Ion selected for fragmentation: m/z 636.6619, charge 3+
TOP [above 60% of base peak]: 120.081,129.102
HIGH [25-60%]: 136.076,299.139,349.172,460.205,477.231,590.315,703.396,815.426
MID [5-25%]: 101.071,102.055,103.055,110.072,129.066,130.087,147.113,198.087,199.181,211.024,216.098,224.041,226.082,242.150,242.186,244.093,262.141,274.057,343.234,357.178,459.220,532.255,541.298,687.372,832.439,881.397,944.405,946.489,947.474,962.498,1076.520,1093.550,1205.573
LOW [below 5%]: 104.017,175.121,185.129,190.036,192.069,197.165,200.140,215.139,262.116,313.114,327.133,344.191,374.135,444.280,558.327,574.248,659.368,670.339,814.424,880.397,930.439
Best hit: KITTNEQFNELIQSDK - very strong, 99%
PTMs: none | Calculated mass: 1906.9636 Da | Explained intensity: 76% | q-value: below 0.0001 | Protein: Thioredoxin-like protein YdbP (ydbP, P96611) | Residues: 3-18 | Organism: Bacillus subtilis | Residues whose order the peaks leave open: K1-I2
Assigned peaks: {"147.113": "y1", "262.141": "y2", "349.172": "y3", "477.231": "y4", "590.315": "y5", "703.396": "y6", "832.439": "y7", "946.489": "y8", "1093.550": "y9", "242.186": "b2", "343.234": "b3", "444.280": "b4", "558.327": "b5", "687.372": "b6", "344.191": "b6 2+", "815.426": "b7", "962.498": "b8", "1076.520": "b9", "1205.573": "b10", "129.102": "y1-H2O", "130.087": "y1-NH3", "459.220": "y4-H2O", "460.205": "y4-NH3", "814.424": "y7-H2O", "541.298": "b5-NH3", "670.339": "b6-NH3", "659.368": "a6", "198.087": "TN-H2O internal", "215.139": "IT internal", "216.098": "TN internal", "226.082": "NE-H2O internal", "242.150": "IQ internal", "244.093": "NE internal", "357.178": "NEL internal", "101.071": "imm. Q", "102.055": "imm. E", "120.081": "imm. F"}

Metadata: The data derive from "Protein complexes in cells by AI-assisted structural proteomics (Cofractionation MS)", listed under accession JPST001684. Organism of origin: Bacillus subtilis subsp. subtilis str. 168. Conditions of this sample: strain: 168. The sample was digested using trypsin. MS instrument: Q Exactive.